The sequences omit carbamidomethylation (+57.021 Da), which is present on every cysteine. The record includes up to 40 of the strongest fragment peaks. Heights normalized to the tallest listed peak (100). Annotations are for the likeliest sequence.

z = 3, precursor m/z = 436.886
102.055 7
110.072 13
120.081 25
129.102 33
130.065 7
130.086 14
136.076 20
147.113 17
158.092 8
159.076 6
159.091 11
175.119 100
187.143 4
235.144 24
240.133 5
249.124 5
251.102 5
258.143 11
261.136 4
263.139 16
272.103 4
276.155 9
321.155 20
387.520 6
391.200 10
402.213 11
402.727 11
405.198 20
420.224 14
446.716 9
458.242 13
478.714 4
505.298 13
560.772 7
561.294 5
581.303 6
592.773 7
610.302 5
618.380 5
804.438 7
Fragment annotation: 147.113 y1 +K, 276.155 y2 +E, 505.298 y4 +TK, 618.380 y5 +I, 402.727 y7 2+ +GE, 129.102 y1-H2O, 130.086 y1-NH3, 258.143 y2-H2O, 458.242 y8-H2O 2+, 102.055 imm E, 120.081 imm F
Potential peptides:
  NNFEGEITKEK - 0.99
Formula: C56H89N15O21
Matched intensity: 30%
Cleavages seen: 5 of 10
Protein match: Protein disulfide-isomerase (P4hb, P09103)
Location: 216-226
Order taken from the database: N1-E4, G5-E6, T8-K9

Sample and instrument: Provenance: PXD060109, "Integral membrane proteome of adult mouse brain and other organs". The sample analysed here came from Mus musculus. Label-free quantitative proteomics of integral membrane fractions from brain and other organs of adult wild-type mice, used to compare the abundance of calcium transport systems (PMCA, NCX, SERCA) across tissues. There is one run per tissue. Recorded for this sample: genotype: wild type; material: spleen; extract: integral membrane fraction (carbonate-extracted); time: adult. Proteolysis: trypsin.